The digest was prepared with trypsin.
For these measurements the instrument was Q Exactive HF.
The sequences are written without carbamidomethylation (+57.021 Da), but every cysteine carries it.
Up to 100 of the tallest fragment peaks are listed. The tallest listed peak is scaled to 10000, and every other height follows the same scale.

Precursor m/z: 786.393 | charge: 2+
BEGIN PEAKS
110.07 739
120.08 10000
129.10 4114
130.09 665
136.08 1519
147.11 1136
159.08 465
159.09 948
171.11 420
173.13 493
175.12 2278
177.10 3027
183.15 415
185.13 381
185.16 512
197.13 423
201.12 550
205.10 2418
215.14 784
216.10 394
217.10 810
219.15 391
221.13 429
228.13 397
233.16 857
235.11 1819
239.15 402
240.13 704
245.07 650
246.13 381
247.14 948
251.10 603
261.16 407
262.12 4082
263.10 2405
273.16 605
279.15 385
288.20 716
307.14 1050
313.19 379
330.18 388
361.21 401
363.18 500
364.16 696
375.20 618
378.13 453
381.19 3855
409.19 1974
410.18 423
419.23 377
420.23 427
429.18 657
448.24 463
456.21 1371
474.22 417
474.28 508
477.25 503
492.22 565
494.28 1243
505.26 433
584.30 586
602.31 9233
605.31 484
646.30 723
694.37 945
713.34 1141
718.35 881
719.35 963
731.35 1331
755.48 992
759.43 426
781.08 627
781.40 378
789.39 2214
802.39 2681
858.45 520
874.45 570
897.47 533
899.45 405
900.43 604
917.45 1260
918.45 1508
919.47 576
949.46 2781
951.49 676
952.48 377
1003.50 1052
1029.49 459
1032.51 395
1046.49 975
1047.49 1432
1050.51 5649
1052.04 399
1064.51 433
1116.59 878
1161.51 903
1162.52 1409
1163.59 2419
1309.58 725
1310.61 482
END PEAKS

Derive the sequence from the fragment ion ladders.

Neutral precursor mass: 1570.771 Da, from m/z 786.393 at charge 2+.

y ions: C-terminus first, starting mass water plus a proton (19.018):
y1 147.11: +128.09 = K
y3 361.21: +214.10 = maybe D + V; order not shown
y4 448.24: +87.03 = S
y5 505.26: +57.02 = G
y6 602.31: +97.05 = P
y7 731.35: +129.04 = E
y8 802.39: +71.04 = A
y9 949.46: +147.07 = F
y10 1050.51: +101.05 = T
y11 1163.59: +113.08 = L/I
MH+ - last y ion: 408.19 = a gap, not read here

b series read N-terminus first; origin at a proton (1.007):
b2 205.10: +204.09 = maybe F + G; order not shown
b3 262.12: +57.02 = G
b4 409.19: +147.07 = F

Combined: {204.09}GFLTFAEPGS{214.10}K. These steps give only the mass of each gap. Any L could be I.

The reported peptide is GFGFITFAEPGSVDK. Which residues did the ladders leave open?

GF weighs 204.090, for the gap of 204.09.
VD weighs 214.095, for the gap of 214.10.
The peptide's calculated mass is 1570.767 Da.

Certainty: very high
Fragment annotation: 120.08 [immonium F], 129.10 [y1-H2O], 130.09 [y1-NH3], 147.11 [y1], 177.10 [a2], 197.13 [internal-IT-H2O], 205.10 [b2], 215.14 [internal-IT], 233.16 [internal-FI-CO], 261.16 [internal-FI], 262.12 [b3], 361.21 [y3], 381.19 [a4], 409.19 [b4], 419.23 [internal-GFIT], 448.24 [y4], 456.21 [internal-PGSVD], 505.26 [y5], 584.30 [y6-H2O], 602.31 [y6], 605.31 [b6-H2O], 713.34 [y7-H2O], 731.35 [y7], 802.39 [y8], 949.46 [y9], 1050.51 [y10], 1163.59 [y11]
Likely also present: QKAEWSAELAKIEDEIQTLR (3+), giving 175.12 [y1], 288.20 [y2], 759.43 [y6], 874.45 [y7], 1003.50 [y8], 1116.59 [y9]